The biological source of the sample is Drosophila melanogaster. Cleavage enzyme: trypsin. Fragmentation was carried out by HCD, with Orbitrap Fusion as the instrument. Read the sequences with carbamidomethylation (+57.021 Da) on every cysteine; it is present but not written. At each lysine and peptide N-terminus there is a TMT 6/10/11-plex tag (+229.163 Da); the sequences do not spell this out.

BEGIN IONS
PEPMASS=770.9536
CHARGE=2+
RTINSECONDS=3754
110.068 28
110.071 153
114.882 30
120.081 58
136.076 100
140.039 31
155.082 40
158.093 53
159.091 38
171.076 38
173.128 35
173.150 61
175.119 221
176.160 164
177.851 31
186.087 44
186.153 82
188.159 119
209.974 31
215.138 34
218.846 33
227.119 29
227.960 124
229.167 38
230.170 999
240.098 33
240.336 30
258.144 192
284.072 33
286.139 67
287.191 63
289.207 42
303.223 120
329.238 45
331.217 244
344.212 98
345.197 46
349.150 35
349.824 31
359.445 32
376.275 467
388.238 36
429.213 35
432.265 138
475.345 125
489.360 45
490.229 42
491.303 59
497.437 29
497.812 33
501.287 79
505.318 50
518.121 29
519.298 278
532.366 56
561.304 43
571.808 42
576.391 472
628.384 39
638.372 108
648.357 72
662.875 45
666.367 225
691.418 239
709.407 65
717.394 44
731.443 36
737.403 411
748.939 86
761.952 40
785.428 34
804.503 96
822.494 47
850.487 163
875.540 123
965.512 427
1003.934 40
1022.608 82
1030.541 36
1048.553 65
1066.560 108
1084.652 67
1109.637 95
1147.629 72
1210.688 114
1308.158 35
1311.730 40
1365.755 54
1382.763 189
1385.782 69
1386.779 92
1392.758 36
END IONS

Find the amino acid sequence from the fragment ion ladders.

The uncharged mass of the precursor at m/z 770.9536 (2+) is 1539.893 Da.

y series read C-terminus first; origin at water plus a proton (19.018):
y1 376.275: +357.257 = K(+229.16)
y2 475.345: +99.070 = V
y3 576.391: +101.046 = T
y4 691.418: +115.027 = D
y5 804.503: +113.085 = L/I
y6 875.540: +71.037 = A
y7 1022.608: +147.068 = F
y8 1109.637: +87.029 = S
y9 1210.688: +101.051 = T
The last y ion falls 330.21 short of MH+, which corresponds to T with the terminal +229.16

b ladder from the N-terminus, baseline proton = 1.007:
b1 331.217: +330.210 = T with the terminal +229.16
b2 432.265: +101.048 = T
b3 519.298: +87.033 = S
b4 666.367: +147.069 = F
b5 737.403: +71.036 = A
b6 850.487: +113.084 = L/I
b7 965.512: +115.025 = D
b8 1066.560: +101.048 = T
Last b -> MH+ - H2O (whole peptide): 456.33 = perhaps K(+229.16) + V (order unknown)

Result: TTSFAIDTVK, 1539.891 Da (calculated). Telling L from I takes more than these masses.

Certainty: near certain, 99%
Fragment matches: 230.170: tag ion, 576.391: y3, 376.275: y1, 965.512: b7, 737.403: b5, 519.298: b3, 331.217: b1, 691.418: y4, 666.367: b4, 850.487: b6, 432.265: b2, 475.345: y2, 875.540: y6, 303.223: a1, 1210.688: y9, 1066.560: b8, 638.372: a4, 804.503: y5, 1109.637: y8, 1022.608: y7, 501.287: b3-18, 1147.629: b9-18, 648.357: b4-18, 1048.553: b8-18, 709.407: a5, 491.303: a3, 120.081: immonium F, 822.494: a6, 761.952: prec-18^2